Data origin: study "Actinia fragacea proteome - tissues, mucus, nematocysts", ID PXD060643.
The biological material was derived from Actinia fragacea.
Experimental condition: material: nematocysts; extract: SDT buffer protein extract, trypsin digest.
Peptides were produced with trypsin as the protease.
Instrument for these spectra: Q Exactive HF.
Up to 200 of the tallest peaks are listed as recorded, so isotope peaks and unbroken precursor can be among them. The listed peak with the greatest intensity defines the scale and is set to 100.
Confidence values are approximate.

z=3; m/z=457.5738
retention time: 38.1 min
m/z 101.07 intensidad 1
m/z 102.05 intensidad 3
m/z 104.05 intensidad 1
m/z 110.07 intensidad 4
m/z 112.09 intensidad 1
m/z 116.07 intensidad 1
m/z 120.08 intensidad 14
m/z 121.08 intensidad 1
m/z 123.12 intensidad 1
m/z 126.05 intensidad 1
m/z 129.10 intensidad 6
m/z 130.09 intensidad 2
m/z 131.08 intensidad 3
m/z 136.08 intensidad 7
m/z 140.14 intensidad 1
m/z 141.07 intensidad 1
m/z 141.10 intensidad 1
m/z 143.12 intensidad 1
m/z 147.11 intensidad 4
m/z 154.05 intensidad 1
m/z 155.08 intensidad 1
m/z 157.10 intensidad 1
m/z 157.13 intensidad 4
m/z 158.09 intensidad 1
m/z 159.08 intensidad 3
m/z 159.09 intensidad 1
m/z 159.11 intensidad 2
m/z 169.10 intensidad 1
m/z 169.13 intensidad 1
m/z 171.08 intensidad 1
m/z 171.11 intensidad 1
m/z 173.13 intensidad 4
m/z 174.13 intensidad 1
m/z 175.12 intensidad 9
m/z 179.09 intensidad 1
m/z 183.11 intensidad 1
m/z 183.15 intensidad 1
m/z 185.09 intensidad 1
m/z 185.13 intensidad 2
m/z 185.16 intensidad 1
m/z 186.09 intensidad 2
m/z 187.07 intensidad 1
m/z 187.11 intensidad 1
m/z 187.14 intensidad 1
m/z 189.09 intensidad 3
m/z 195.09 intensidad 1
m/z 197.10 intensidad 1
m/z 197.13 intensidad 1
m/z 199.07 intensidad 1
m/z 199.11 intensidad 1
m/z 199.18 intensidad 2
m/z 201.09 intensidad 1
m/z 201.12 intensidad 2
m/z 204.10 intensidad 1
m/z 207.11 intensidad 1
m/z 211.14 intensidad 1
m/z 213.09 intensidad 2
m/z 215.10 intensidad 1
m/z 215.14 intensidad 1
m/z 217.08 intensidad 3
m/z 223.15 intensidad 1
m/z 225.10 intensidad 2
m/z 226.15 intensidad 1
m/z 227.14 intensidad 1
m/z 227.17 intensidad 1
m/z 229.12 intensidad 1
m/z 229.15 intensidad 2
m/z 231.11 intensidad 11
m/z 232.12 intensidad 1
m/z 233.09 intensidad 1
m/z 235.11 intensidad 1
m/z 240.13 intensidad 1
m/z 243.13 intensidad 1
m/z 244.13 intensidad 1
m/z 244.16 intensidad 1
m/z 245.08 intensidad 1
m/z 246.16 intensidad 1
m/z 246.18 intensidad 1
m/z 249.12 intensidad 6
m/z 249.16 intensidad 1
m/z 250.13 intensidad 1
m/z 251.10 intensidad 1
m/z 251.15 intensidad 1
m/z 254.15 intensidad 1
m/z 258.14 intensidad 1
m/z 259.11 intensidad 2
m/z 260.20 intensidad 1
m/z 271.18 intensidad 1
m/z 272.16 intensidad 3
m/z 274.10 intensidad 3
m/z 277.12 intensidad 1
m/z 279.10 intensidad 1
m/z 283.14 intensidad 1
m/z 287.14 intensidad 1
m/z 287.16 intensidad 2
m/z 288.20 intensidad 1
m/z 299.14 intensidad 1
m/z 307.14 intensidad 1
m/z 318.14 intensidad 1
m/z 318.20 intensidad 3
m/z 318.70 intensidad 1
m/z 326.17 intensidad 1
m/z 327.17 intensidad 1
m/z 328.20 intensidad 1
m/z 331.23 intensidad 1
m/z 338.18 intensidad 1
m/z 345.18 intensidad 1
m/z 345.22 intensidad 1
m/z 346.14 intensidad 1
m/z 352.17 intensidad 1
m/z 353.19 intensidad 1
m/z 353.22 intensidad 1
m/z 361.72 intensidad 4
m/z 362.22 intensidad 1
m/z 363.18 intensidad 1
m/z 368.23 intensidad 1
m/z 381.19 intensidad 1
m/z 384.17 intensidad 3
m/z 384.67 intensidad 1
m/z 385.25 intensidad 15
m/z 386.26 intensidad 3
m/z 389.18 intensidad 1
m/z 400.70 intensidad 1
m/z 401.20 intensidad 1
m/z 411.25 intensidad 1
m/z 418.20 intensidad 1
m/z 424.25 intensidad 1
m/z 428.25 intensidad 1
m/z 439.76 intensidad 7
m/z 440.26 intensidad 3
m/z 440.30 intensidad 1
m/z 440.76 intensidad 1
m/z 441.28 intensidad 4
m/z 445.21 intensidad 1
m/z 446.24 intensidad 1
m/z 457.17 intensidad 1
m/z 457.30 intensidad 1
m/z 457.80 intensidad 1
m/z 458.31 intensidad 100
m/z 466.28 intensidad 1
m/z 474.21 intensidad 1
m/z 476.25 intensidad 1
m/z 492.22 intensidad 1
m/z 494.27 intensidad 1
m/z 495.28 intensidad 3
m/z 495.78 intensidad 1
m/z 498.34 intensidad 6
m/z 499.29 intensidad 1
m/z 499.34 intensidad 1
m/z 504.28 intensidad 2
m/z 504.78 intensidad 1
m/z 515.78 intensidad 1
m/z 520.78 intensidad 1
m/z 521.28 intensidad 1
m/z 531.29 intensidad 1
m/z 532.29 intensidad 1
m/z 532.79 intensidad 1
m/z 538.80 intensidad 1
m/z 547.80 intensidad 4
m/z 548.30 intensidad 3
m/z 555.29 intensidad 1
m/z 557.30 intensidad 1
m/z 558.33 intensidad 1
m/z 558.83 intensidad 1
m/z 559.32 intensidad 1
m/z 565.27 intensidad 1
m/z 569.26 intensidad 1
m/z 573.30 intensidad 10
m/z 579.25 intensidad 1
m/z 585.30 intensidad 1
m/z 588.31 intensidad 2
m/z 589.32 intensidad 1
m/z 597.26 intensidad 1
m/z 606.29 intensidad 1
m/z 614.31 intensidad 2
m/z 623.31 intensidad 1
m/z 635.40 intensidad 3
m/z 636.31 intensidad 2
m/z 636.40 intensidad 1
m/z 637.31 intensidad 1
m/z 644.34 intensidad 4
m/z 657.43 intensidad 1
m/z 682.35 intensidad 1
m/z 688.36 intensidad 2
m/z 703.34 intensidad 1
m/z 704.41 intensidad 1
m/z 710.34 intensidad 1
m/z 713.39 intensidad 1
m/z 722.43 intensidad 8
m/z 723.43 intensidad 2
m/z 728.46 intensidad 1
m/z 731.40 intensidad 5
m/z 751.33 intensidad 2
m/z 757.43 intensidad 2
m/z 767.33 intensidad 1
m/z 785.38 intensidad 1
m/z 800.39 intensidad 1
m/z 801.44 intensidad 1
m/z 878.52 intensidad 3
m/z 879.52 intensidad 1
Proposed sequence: EFSEGVSHIPLR (secure, 99%)
Modifications: none
Elemental formula: C61H95N17O19
Calculated monoisotopic mass: 1369.6990 Da
Precursor error: +0.4 ppm
Protein match: Bifunctional purine biosynthesis protein ATIC (LOC116304669, A0A6P8ITK9)
Neutral mass: 1369.700 Da
Stretches of unproven order: E1-F2
Assigned peaks: [(102.05, "a1"), (110.07, "H immonium"), (112.09, "R-NH3 immonium"), (120.08, "F immonium"), (121.08, "F immonium iso1"), (158.09, "y1-NH3"), (175.12, "y1"), (244.13, "internal-GVS"), (249.12, "a2"), (250.13, "a2 iso1"), (259.11, "b2-H2O"), (271.18, "y2-NH3"), (274.10, "internal-SEG"), (277.12, "b2"), (288.20, "y2"), (318.20, "y5 2+"), (318.70, "y5 2+ iso1"), (338.18, "internal-SHI"), (346.14, "b3-H2O"), (361.72, "y6 2+"), (362.22, "y6 2+ iso1"), (368.23, "y3-NH3"), (381.19, "internal-GVSH"), (385.25, "y3"), (386.26, "y3 iso1"), (411.25, "y7 2+"), (439.76, "y8 2+"), (440.26, "y8 2+ iso1"), (440.76, "y8 2+ iso2"), (495.28, "y9-H2O 2+"), (495.78, "y9-H2O 2+ iso1"), (498.34, "y4"), (499.34, "y4 iso1"), (504.28, "y9 2+"), (504.78, "y9 2+ iso1"), (538.80, "y10-H2O 2+"), (547.80, "y10 2+"), (548.30, "y10 2+ iso1"), (635.40, "y5"), (636.40, "y5 iso1"), (704.41, "y6-H2O"), (722.43, "y6"), (723.43, "y6 iso1"), (878.52, "y8"), (879.52, "y8 iso1")]